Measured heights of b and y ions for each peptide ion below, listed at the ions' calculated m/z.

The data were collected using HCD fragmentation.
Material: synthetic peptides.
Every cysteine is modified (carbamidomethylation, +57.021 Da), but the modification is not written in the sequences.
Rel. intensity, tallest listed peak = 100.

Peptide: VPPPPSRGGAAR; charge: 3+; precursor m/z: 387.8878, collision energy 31
m/z: 175.119; Int: 4 = y(1)
m/z: 197.128; Int: 6 = b(2)
m/z: 386.215; Int: 9 = y(8)++
m/z: 431.236; Int: 2 = y(5)
m/z: 434.741; Int: 42 = y(9)++
m/z: 483.267; Int: 100 = y(10)++
m/z: 531.794; Int: 8 = y(11)++
m/z: 771.422; Int: 2 = y(8)
m/z: 868.475; Int: 1 = y(9)

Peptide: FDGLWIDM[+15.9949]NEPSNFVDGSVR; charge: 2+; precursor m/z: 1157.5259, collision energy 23
m/z: 175.119; Int: 9 = y(1)
m/z: 418.241; Int: 27 = y(4)
m/z: 533.268; Int: 27 = y(5)
m/z: 619.287; Int: 18 = b(5)
m/z: 632.336; Int: 9 = y(6)
m/z: 732.372; Int: 18 = b(6)
m/z: 847.398; Int: 9 = b(7)
m/z: 941.425; Int: 45 = y(16)++
m/z: 1026.478; Int: 27 = y(18)++
m/z: 1077.532; Int: 100 = y(10)
m/z: 1206.575; Int: 9 = y(11)
m/z: 1237.519; Int: 45 = b(10)
m/z: 1467.653; Int: 9 = y(13)
m/z: 1582.680; Int: 27 = y(14)

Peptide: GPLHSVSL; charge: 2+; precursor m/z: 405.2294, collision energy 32
m/z: 110.071; Int: 46 = immonium H
m/z: 132.102; Int: 100 = y(1)
m/z: 155.081; Int: 13 = b(2)
m/z: 219.134; Int: 79 = y(2)
m/z: 268.166; Int: 3 = b(3)
m/z: 296.166; Int: 4 = b(6)++
m/z: 339.682; Int: 6 = b(7)++
m/z: 405.224; Int: 24 = b(4)
m/z: 492.257; Int: 29 = b(5)
m/z: 542.293; Int: 5 = y(5)
m/z: 591.325; Int: 23 = b(6)
m/z: 655.377; Int: 3 = y(6)
m/z: 678.357; Int: 23 = b(7)

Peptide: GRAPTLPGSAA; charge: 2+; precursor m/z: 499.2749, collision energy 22
m/z: 161.092; Int: 15 = y(2)
m/z: 248.124; Int: 3 = y(3)
m/z: 285.167; Int: 1 = b(3)
m/z: 347.206; Int: 4 = b(7)++
m/z: 375.716; Int: 4 = b(8)++
m/z: 402.198; Int: 81 = y(5)
m/z: 419.233; Int: 19 = b(9)++
m/z: 454.751; Int: 33 = b(10)++
m/z: 483.267; Int: 2 = b(5)
m/z: 515.282; Int: 2 = y(6)
m/z: 596.352; Int: 100 = b(6)
m/z: 750.426; Int: 6 = b(8)
m/z: 837.458; Int: 21 = b(9)
m/z: 908.495; Int: 2 = b(10)

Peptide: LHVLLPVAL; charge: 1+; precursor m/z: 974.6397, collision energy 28
m/z: 251.150; Int: 18 = b(2)
m/z: 350.219; Int: 36 = b(3)
m/z: 399.260; Int: 15 = y(4)
m/z: 463.303; Int: 71 = b(4)
m/z: 512.344; Int: 7 = y(5)
m/z: 576.387; Int: 100 = b(5)
m/z: 625.428; Int: 1 = y(6)
m/z: 673.440; Int: 3 = b(6)
m/z: 724.497; Int: 1 = y(7)
m/z: 772.508; Int: 8 = b(7)
m/z: 843.545; Int: 10 = b(8)
m/z: 861.556; Int: 2 = y(8)

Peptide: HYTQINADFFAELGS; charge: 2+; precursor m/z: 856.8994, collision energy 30
m/z: 163.071; Int: 7 = y(2)
m/z: 276.155; Int: 16 = y(3)
m/z: 301.130; Int: 13 = b(2)
m/z: 402.177; Int: 4 = b(3)
m/z: 405.198; Int: 4 = y(4)
m/z: 414.704; Int: 8 = b(7)++
m/z: 472.217; Int: 36 = b(8)++
m/z: 530.236; Int: 12 = b(4)
m/z: 545.751; Int: 58 = b(9)++
m/z: 619.285; Int: 31 = b(10)++
m/z: 643.320; Int: 29 = b(5)
m/z: 654.804; Int: 11 = b(11)++
m/z: 757.363; Int: 15 = b(6)
m/z: 828.400; Int: 19 = b(7)
m/z: 943.427; Int: 68 = b(8)
m/z: 1090.495; Int: 100 = b(9)
m/z: 1237.564; Int: 31 = b(10)
m/z: 1308.601; Int: 21 = b(11)
m/z: 1437.643; Int: 38 = b(12)